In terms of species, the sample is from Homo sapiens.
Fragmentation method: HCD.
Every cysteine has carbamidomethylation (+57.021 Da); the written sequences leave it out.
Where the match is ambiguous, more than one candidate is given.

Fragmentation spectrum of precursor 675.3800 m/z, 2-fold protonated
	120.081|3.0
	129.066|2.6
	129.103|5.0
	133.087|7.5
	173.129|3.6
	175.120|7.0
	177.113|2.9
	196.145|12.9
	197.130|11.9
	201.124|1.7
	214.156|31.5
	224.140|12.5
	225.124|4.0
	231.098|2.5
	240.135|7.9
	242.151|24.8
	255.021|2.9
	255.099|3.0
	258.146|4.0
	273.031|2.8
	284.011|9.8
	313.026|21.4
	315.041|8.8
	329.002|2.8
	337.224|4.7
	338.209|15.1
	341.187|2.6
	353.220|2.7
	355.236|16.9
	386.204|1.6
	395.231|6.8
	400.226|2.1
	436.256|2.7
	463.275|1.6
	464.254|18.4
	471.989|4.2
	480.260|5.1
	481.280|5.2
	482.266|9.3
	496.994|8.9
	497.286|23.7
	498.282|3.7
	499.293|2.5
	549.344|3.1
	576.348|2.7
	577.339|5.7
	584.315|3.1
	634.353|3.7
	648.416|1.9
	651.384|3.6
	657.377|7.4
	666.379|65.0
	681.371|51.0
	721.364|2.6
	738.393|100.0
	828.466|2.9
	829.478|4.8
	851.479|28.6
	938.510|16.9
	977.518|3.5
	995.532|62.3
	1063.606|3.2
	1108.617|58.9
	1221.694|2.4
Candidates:
1) QLLGSLGPSPGPAR, probability 90%
Formula: C59H100N18O18
Marked peaks:
mz,ion
738.393,y8
666.379,parent-H2O++
995.532,y11
1108.617,y12
681.371,y7
214.156,a2
851.479,y9
242.151,b2
497.286,y5
355.236,b3
938.510,y10
338.209,b3-NH3
224.140,b2-H2O
482.266,b5-NH3
240.135,internal-LGS-H2O
175.120,y1
395.231,b4-NH3
481.280,b5-H2O
480.260,y5-NH3
337.224,b3-H2O
258.146,internal-LGS
225.124,b2-NH3
173.129,internal-SL-CO
651.384,b7-H2O
977.518,y11-H2O
584.315,y6
721.364,y8-NH3
341.187,y7++
499.293,b5
1221.694,y13
201.124,internal-SL